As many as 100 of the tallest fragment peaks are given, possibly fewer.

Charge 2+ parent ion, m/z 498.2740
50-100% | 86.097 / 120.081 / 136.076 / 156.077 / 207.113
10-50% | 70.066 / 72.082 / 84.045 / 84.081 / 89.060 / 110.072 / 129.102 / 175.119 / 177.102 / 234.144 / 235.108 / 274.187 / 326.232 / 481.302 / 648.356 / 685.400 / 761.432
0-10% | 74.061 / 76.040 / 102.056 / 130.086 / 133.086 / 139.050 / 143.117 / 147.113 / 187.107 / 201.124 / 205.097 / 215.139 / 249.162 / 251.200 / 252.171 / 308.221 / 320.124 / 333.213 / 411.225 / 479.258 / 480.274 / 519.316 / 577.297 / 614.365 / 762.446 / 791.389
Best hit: AYLESVVSK - very high
Mods: none; Molecular formula: C45H74N10O15; Calculated mass: 994.5335 Da; Intensity explained: 51%; Backbone bonds with an ion: 6 of 8; Taxon: Arabidopsis thaliana
Assigned peaks: Imm-V at 72.082, Imm-E-H2O at 84.045, Imm-K-NH3 at 84.081, Imm-L/I at 86.097, Imm-E at 102.056, y1-H2O at 129.102, y1-NH3 at 130.086, Imm-Y at 136.076, y1 at 147.113, internal-SV at 187.107, a2 at 207.113, y2 at 234.144, b2 at 235.108, y3 at 333.213, y5 at 519.316, y6 at 648.356

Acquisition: Taxon: Arabidopsis thaliana. Digestion: trypsin. Instrument used: Q Exactive.